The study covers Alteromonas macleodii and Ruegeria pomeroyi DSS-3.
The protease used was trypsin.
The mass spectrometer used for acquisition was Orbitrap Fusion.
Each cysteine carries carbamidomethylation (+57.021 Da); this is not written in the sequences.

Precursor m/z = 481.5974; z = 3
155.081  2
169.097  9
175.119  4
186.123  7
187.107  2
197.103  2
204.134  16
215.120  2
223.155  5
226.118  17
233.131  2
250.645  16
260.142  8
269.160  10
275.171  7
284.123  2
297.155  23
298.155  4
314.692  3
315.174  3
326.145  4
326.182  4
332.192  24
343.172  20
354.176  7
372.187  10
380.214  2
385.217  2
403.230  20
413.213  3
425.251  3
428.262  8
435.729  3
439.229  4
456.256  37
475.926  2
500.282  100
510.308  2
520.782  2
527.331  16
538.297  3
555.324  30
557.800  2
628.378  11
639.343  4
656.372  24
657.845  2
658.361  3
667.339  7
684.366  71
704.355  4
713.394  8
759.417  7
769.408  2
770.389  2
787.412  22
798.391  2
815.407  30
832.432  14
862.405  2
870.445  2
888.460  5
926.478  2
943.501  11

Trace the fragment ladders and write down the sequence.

Precursor m/z 481.5974 at 3+ works out to 1441.770 Da neutral mass.

Beginning at water plus a proton (19.018), read the y ions from the C-terminus:
y2 204.134: +185.116 = a gap consistent with G + K
y3 275.171: +71.037 = A
y4 332.192: +57.021 = G
y5 403.230: +71.038 = A
y6 500.282: +97.052 = P
y7 628.378: +128.096 = K
y8 759.417: +131.039 = M
y9 888.460: +129.043 = E
Last y ion to MH+: 554.32 = an open gap

b series | from N-terminus | start H+ (1.007):
b(n) 343.172: +342.165 = a gap consistent with R + W
b(n) 456.256: +113.084 = L/I
b(n) 555.324: +99.068 = V
b(n) 684.366: +129.042 = E
b(n) 815.407: +131.041 = M
b(n) 943.501: +128.094 = K

The steps fix [gap 342.165]LVEMKPAGA[gap 185.116], where a mass stands for residues that they leave open. Read L as L or I.

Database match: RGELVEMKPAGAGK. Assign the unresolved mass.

Gap 342.165 -> RGE (342.165)
Gap 185.116 -> GK (185.116)
The whole peptide comes to 1441.771 Da, against 1441.770 measured.

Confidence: 99%
Assigned peaks: 204.134 is y2 +GK, 275.171 is y3 +A, 332.192 is y4 +G, 403.230 is y5 +A, 500.282 is y6 +P, 250.645 is y6++, 628.378 is y7 +K, 314.692 is y7++, 759.417 is y8 +M, 380.214 is y8++, 888.460 is y9 +E, 343.172 is b3 +RGE, 456.256 is b4 +L, 555.324 is b5 +V, 684.366 is b6 +E, 815.407 is b7 +M, 943.501 is b8 +K, 520.782 is b9++ +P, 186.123 is y2-H2O, 187.107 is y2-NH3, 870.445 is y9-H2O, 435.729 is y9-H2O++, 197.103 is b2-NH3, 326.145 is b3-NH3, 439.229 is b4-NH3, 538.297 is b5-NH3, 269.160 is b5-H2O++, 667.339 is b6-NH3, 926.478 is b8-NH3, 315.174 is a3, 428.262 is a4, 527.331 is a5, 656.372 is a6, 787.412 is a7, 475.926 is precursor-NH3+++, 169.097 is int(PA), 226.118 is int(PAG), 260.142 is int(MK), 297.155 is int(PAGA), 354.176 is int(PAGAG)